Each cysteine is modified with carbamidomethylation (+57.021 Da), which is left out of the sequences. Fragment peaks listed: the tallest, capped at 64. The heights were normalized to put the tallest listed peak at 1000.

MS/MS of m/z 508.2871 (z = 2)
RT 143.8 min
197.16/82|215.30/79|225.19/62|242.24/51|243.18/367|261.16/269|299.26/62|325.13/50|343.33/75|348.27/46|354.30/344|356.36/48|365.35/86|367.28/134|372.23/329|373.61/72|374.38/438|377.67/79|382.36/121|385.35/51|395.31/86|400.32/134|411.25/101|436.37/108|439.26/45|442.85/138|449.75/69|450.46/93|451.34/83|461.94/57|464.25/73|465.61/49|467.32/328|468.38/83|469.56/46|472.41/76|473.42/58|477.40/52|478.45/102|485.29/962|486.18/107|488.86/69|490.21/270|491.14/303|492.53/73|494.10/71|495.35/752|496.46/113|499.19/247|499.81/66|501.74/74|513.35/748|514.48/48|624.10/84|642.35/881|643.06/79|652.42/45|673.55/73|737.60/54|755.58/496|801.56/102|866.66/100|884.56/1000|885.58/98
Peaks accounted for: 197.16 = b2-H2O; 215.30 = b2; 261.16 = y2; 325.13 = b3-H2O; 343.33 = b3; 356.36 = y3-H2O; 374.38 = y3; 382.36 = b4-H2O; 400.32 = b4; 495.35 = b5-H2O; 496.46 = b5-H2O isotope; 499.19 = p-H2O++; 513.35 = b5; 514.48 = b5 isotope; 642.35 = b6; 673.55 = y6; 737.60 = b7-H2O; 755.58 = b7; 801.56 = y7; 866.66 = b8-H2O; 884.56 = b8; 885.58 = b8 isotope
Peptide: TIQGLEIEL, 50% or TLQGLEIEL, 50%

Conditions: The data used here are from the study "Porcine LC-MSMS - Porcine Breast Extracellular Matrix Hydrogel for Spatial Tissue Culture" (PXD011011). Sample organism: Sus scrofa domesticus. Breast fatty tissue homogenised, defatted, decellularised with Triton X-100 or CHAPSO plus lipase, lyophilised; ECM proteins extracted with NaCl and urea/thiourea gradient, pooled, dialysed; LC-MS/MS on LTQ Orbitrap Elite. The sample: material: decellularized breast fatty tissue extracellular matrix. The proteins had been digested by trypsin. MS/MS acquired on LTQ Orbitrap Elite. Expect fragment mass errors of up to 0.5 m/z.